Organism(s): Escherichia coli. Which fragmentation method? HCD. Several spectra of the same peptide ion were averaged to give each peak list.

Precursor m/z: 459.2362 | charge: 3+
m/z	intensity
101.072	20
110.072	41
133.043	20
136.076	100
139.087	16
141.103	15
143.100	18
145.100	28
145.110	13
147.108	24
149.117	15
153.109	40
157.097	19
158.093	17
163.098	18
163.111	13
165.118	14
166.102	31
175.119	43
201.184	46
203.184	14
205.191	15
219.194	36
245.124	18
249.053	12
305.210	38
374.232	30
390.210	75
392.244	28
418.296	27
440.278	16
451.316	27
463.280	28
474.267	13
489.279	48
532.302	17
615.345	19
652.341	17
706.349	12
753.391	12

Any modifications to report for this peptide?
Yes. Reportable: an iTRAQ 8-plex tag on the N-terminus and carbamidomethylation on C3.

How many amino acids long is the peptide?
It contains 10 residues.

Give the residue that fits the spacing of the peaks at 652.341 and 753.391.
Subtraction gives 101.050, which matches the residue mass of threonine (T) (101.048).

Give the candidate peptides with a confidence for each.
[iTRAQ8plex]-SAC[Carbamidomethyl]TYVGASR
Match probability: 99%
Next best: nothing close

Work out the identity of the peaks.
133.04 Imm-C(cam), 136.08 Imm-Y, 158.09 y1-NH3, 175.12 y1, 245.12 y2-NH3, 305.21 whole tag, 390.21 y4, 392.24 b1, 463.28 b2, 489.28 y5, 652.34 y6, 706.35 b4-H2O, 753.39 y7

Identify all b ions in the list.
b1 and b2.

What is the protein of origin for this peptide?
GMP reductase (guaC, P60560), residues 314 to 323.

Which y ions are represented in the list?
y1, y4, y5, y6 and y7.